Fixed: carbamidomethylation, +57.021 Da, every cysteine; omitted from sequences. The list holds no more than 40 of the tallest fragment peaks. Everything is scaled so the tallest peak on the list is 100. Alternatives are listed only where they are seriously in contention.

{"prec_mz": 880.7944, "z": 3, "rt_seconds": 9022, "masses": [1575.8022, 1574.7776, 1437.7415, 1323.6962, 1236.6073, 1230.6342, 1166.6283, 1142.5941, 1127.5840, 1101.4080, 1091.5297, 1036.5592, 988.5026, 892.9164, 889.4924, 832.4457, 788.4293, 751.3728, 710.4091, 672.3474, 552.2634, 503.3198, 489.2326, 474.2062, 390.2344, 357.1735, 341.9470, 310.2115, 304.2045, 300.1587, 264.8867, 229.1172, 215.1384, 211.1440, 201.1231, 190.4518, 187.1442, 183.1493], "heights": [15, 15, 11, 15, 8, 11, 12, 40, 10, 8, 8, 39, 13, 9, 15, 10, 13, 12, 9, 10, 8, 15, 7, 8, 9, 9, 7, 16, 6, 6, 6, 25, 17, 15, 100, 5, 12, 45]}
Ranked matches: {"DLQPIVSAIEHNTWFTGLDLSGVK": "90%"}
Precursor error: +0.7 ppm
Matched intensity: 61%
Backbone bonds with an ion: 9 of 23
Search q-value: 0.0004
Source protein: LRRC16 (MEDL_34273, A0A8S3SGV3)
Species: Mytilus edulis
Precursor neutral mass: 2639.361 Da
Annotated peaks: 183.1493 = int PI-CO, 201.1231 = a2, 211.1440 = int PI, 229.1172 = b2, 310.2115 = int PIV, 357.1735 = b3, 390.2344 = y4, 503.3198 = y5, 889.4924 = y9, 1036.5592 = y10, 1142.5941 = y21^2, 1323.6962 = y12, 1437.7415 = y13, 1574.7776 = y14

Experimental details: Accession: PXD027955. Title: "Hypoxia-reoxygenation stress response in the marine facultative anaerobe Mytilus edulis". Source species: Mytilus edulis. Sample conditions: material: digestive gland mitochondria; extract: phosphoprotein enrichment; treatment: normoxic control. Digested with trypsin. Source instrument: Q Exactive.